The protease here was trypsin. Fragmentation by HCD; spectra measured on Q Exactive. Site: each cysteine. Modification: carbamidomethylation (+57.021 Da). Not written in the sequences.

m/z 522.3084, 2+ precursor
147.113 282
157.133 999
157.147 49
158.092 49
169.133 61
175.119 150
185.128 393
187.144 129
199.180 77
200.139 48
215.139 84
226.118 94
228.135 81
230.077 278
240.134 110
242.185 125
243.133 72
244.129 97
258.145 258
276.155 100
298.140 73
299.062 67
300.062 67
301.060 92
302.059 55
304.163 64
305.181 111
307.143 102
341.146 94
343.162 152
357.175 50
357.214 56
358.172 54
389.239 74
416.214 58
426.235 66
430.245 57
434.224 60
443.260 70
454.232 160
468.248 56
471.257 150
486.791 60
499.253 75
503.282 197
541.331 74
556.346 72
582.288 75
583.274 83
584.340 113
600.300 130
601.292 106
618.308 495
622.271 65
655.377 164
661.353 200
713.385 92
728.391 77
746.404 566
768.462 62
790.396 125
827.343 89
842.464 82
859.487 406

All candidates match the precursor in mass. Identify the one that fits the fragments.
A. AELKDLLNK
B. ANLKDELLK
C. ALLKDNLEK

Candidate C: ALLKDNLEK. Counting the matched b and y ions gives 2 for A, 2 for B and 13 for C.

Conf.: high
Fragment assignments: 147.113 -> y1, 157.133 -> a2, 185.128 -> b2, 200.139 -> int. NL-CO, 215.139 -> int. LE-CO, 228.135 -> int. NL, 230.077 -> int. DN, 242.185 -> int. LK, 243.133 -> int. LE, 244.129 -> int. KD, 258.145 -> y2-H2O, 276.155 -> y2, 343.162 -> int. DNL, 357.175 -> int. NLE, 357.214 -> int. LKD, 358.172 -> int. KDN, 389.239 -> y3, 430.245 -> y7 2+, 471.257 -> int. LKDN, 486.791 -> y8 2+, 503.282 -> y4, 541.331 -> b5, 600.300 -> y5-H2O, 618.308 -> y5, 655.377 -> b6, 728.391 -> y6-H2O, 746.404 -> y6, 768.462 -> b7, 842.464 -> y7-NH3, 859.487 -> y7
Probably co-isolated: AALEGAVETGK [z=2] - 305.181 -> y3, 434.224 -> y4, 661.353 -> y7, 790.396 -> y8